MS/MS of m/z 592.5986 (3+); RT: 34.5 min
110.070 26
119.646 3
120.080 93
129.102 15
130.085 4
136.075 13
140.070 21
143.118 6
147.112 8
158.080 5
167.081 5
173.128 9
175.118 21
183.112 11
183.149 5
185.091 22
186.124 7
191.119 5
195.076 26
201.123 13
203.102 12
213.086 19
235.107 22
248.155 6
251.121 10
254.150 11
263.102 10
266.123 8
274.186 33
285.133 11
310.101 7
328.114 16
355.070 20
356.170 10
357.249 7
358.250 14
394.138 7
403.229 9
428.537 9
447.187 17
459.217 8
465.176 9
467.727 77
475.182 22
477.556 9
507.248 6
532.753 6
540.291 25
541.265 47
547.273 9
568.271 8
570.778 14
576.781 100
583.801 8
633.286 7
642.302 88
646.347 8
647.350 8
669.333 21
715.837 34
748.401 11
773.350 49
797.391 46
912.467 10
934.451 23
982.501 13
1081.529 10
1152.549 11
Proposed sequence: ETDFMAFHQEHEVR (99%)
Mods: none
Elemental formula: C77H110N22O25S
Error: +0.4 ppm
Matched intensity: 69%
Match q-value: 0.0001
Order not shown by the fragments: E1-T2
Annotation:
imm H	110.070
imm F	120.080
y1+	175.118
a2+	203.102
b2-H2O+	213.086
int. DF-CO	235.107
int. DF	263.102
int. HQ	266.123
y2+	274.186
int. FH	285.133
b3-H2O+	328.114
int. AFH	356.170
y3+	403.229
y7-NH3++	459.217
y7++	467.727
b4-H2O+	475.182
y11+++	477.556
y8-NH3++	532.753
y4+	540.291
y8++	541.265
y9-NH3++	568.271
y9++	576.781
y10++	642.302
y5+	669.333
y11++	715.837
y12++	773.350
y6+	797.391
y7+	934.451
y8+	1081.529
y9+	1152.549

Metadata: Sample origin: Homo sapiens. The sample: strain: HaCaT; material: keratinocyte cell lysate; medium: DMEM with 10% fetal bovine serum. Proteins were cut into peptides with trypsin. Mass spectrometer Orbitrap Fusion, fragmentation HCD.